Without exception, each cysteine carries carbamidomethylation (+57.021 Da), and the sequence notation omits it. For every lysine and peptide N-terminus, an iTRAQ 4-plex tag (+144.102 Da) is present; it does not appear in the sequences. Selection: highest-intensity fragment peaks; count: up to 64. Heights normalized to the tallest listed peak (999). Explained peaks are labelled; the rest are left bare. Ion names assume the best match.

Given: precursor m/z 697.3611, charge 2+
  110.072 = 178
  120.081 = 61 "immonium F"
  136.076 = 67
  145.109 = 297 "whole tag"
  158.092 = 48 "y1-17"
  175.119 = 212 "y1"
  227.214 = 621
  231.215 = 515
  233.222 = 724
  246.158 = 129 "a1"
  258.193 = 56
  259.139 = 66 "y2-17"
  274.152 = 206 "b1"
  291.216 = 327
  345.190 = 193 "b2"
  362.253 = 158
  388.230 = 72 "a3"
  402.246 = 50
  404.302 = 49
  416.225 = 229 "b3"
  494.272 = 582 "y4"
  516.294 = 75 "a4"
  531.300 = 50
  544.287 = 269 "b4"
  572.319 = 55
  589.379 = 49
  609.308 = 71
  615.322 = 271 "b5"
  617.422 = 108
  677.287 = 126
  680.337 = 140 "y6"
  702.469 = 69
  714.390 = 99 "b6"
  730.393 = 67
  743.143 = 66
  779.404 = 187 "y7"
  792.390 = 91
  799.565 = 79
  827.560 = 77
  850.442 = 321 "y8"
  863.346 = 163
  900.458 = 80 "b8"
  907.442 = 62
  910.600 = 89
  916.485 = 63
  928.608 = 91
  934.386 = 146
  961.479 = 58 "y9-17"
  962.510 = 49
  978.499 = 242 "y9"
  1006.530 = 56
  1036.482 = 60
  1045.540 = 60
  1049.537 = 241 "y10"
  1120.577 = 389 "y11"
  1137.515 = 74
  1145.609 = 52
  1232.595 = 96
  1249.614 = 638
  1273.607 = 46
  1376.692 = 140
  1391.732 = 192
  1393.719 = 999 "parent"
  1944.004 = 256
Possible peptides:
1) EAAQAVADAFTR	99%
PTMs: only the fixed ones
Chemical formula: C57[13C]3H96N17[15N]O20
Calculated mass: 1392.7119 Da
Mass error: -3.1 ppm
Matched intensity: 48%
Backbone bonds with an ion: 8 of 11
Stretches of unproven order: A7-D8, A9-T11
Likely also present: SLKPLTIESVNENVVR (3+, m/z 696.07): 617.42 is b3, 827.56 is b5, 916.49 is y8, 928.61 is b6

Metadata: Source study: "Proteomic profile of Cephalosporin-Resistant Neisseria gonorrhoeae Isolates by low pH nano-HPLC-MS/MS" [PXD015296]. The sample comes from Neisseria gonorrhoeae. Cells grown 20 h on GC agar, lysed in urea/SDS with sonication, reduced, alkylated, acetone-precipitated, trypsin-digested, iTRAQ 4plex labelled and pooled; high-pH RP fractionation into 12 fractions; nano-LC C18 on Q Exactive. Conditions of this sample: material: cells; medium: GC agar; time: 20 h growth; extract: whole-cell lysate, tryptic peptides; itraq channels: reference strain ATCC 49226 (114) and three cephalosporin-resistant clinical isolates (115, 116, 117). The proteins had been digested by trypsin. Instrument used: Q Exactive.